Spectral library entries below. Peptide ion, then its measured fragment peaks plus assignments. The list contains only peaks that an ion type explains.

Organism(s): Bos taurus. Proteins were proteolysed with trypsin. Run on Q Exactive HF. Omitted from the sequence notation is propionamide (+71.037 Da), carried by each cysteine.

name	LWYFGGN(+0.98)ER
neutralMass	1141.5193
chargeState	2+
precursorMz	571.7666
# Mass;Height;assignment
84.045;7;imm E-H2O
86.097;78;imm L/I
102.055;12;imm E
120.081;44;imm F
136.075;18;imm Y
159.092;13;imm W
175.119;17;y1
272.175;47;a2
300.170;60;b2
304.161;100;y2
463.232;6;b3
533.231;26;y5
680.299;33;y6
843.360;55;y7
END
Estimated confidence: 0.99

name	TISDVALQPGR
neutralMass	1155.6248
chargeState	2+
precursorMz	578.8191
# Mass;Height;assignment
84.045;18;imm Q-NH3
86.097;64;imm L/I
101.071;14;imm Q
143.118;8;internal VA-CO
171.112;8;internal VA
175.119;22;y1
187.144;100;a2
201.124;10;internal IS
215.138;29;b2
302.136;6;internal SDV
329.194;26;y3
457.250;7;y4
569.300;13;b6-H2O
569.809;14;prec-H2O^2+
570.331;17;y5
641.375;15;y6
942.496;44;y9
END
Estimated confidence: 0.99

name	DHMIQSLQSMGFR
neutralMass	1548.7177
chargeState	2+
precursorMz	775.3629
# Mass;Height;assignment
110.071;11;imm H
173.128;11;internal SL-CO
175.119;13;y1
201.123;13;internal SL
225.099;12;a2
235.081;6;b2-H2O
253.093;100;b2
366.123;11;b3-H2O
384.133;89;b3
497.217;16;b4
597.282;10;y5
625.275;7;b5
725.335;10;y6
766.857;8;prec-NH3^2+
838.419;10;y7
925.454;30;y8
1036.487;8;y9-NH3
1053.512;50;y9
1166.600;42;y10
1297.633;38;y11
END
Estimated confidence: 0.99